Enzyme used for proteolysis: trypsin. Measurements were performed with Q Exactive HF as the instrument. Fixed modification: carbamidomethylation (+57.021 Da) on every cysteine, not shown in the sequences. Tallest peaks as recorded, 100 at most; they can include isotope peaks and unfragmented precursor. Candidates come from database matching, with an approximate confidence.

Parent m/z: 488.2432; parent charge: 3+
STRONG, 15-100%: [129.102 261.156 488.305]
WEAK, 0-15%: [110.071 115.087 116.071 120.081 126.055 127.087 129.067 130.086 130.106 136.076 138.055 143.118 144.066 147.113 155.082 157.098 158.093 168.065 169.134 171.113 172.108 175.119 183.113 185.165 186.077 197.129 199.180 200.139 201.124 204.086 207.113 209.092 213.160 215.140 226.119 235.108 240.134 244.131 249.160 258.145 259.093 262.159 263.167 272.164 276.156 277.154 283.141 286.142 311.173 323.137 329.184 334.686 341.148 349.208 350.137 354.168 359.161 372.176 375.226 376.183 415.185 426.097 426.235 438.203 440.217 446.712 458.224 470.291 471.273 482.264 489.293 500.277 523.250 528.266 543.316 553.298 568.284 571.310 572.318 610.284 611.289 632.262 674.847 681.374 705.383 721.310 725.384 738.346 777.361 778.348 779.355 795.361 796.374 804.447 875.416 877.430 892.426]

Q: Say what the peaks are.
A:
Imm-F 120.081
y1-H2O 129.102
y1-NH3 130.086
y1-H2O iso1 130.106
y1 147.113
b2-NH3 183.113
b2 200.139
y2-NH3 244.131
y2 261.156
y2 iso1 262.159
b5-H2O(2+) 277.154
int PGQ 283.141
b3-H2O 311.173
b3 329.184
b6(2+) 334.686
int SFD 350.137
int EEL-H2O 354.168
y3-NH3 359.161
int EEL 372.176
y3 376.183
y8-NH3(2+) 438.203
b4-H2O 440.217
y8(2+) 446.712
b4 458.224
y4 523.250
a5 543.316
b5-H2O 553.298
b5 571.310
b5 iso1 572.318
y5 610.284
y5 iso1 611.289
y6-NH3 721.310
b7 725.384
y6 738.346
y7-H2O 777.361
y7-NH3 778.348
y7-NH3 iso1 779.355
y7 795.361
y8 892.426

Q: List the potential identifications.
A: AKEELPGQSFDNK
How sure: 0.99

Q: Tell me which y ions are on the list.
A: y1, y2, y3, y4, y5, y6, y7 and y8.

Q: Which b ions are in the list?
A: b2, b3, b4, b5, b6 and b7.

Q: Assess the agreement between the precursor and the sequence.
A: The calculated m/z is 488.2439, so the error is -1.5 ppm.

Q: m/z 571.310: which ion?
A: The peak at m/z 571.310 belongs to b5, i.e. the first 5 residues (AKEEL), charge 1+.